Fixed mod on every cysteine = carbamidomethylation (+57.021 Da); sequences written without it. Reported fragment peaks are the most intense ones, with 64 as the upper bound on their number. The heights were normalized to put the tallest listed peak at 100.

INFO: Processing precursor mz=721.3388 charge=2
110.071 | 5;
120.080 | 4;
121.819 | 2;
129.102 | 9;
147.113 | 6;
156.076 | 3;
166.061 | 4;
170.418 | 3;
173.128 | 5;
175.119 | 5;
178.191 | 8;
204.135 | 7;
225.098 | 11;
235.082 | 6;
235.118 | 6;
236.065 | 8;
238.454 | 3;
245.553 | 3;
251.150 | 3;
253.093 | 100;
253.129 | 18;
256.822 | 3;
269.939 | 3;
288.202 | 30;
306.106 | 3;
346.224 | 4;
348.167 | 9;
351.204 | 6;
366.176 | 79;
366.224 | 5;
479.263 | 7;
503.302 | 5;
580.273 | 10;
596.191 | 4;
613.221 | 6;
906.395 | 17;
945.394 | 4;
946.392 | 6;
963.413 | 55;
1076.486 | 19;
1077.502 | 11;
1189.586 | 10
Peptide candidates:
#1 DHLIGPNDNDFGK - 99%
Molecular formula: C62H92N18O22
Calculated monoisotopic mass: 1440.6634 Da
Explained intensity: 69%
Bond coverage: 8 of 12
Fragment annotation:
ion	m/z
immonium H	110.071
immonium F	120.080
y1-H2O	129.102
y1	147.113
y2	204.135
a2	225.098
b2-H2O	235.082
internal HL	251.150
b2	253.093
b3-H2O	348.167
y3	351.204
b3	366.176
b4	479.263
y5	580.273
y8	906.395
y9-H2O	945.394
y9-NH3	946.392
y9	963.413
y11	1189.586

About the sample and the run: Peptides were generated by digestion with trypsin. The instrument in this experiment was Orbitrap Fusion Lumos.